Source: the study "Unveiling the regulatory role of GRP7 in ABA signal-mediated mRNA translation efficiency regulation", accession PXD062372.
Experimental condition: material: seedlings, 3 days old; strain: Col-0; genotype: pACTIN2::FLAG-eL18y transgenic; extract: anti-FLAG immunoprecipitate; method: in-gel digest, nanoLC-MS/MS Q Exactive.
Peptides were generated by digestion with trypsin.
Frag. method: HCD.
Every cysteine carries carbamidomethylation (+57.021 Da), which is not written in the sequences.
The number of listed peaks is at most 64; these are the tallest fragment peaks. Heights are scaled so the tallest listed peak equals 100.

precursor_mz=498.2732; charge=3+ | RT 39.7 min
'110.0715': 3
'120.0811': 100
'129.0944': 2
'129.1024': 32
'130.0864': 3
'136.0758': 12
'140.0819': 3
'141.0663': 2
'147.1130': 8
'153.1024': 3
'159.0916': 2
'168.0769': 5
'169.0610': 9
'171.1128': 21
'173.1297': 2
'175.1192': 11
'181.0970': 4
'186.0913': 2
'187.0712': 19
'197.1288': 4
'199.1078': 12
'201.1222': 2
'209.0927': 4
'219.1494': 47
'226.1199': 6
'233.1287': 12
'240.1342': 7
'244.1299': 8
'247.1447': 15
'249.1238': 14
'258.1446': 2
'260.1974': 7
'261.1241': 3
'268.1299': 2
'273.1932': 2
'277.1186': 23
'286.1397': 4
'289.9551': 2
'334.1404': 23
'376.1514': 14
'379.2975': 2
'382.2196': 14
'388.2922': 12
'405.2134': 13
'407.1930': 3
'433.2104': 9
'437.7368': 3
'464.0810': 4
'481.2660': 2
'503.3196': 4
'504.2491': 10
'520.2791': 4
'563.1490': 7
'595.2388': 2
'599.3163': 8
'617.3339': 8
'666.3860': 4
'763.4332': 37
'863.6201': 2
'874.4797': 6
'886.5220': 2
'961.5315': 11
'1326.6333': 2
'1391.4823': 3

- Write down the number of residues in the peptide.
  Its length is 13 residues.

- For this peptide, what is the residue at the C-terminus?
  K = lysine.

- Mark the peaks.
  147.1130 is y1, 260.1974 is y2, 388.2922 is y3, 503.3196 is y4, 666.3860 is y5, 763.4332 is y6, 382.2196 is y6^2, 961.5315 is y8, 481.2660 is y8^2, 247.1447 is b2, 433.2104 is b4, 129.1024 is y1-18, 130.0864 is y1-17, 219.1494 is a2, 405.2134 is a4, 169.0610 is internal EG-18, 171.1128 is internal PT-28, 181.0970 is internal PT-18, 187.0712 is internal EG, 197.1288 is internal VP, 199.1078 is internal PT, 233.1287 is internal PY-28, 244.1299 is internal DK, 249.1238 is internal FE-28, 261.1241 is internal PY, 268.1299 is internal EGV-18, 277.1186 is internal FE, 286.1397 is internal EGV, 334.1404 is internal FEG, 376.1514 is internal PYD, 407.1930 is internal YDK, 504.2491 is internal PYDK, 520.2791 is internal YDKI, 617.3339 is internal PYDKI, 120.0811 is imm. F, 136.0758 is imm. Y

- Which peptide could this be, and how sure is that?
    VFEGVPTPYDKIK (0.99)

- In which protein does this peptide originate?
  Large ribosomal subunit protein uL13z (RPL13AA, Q9SFU1), residues 109 to 121 (other genes whose proteins hold it: 2).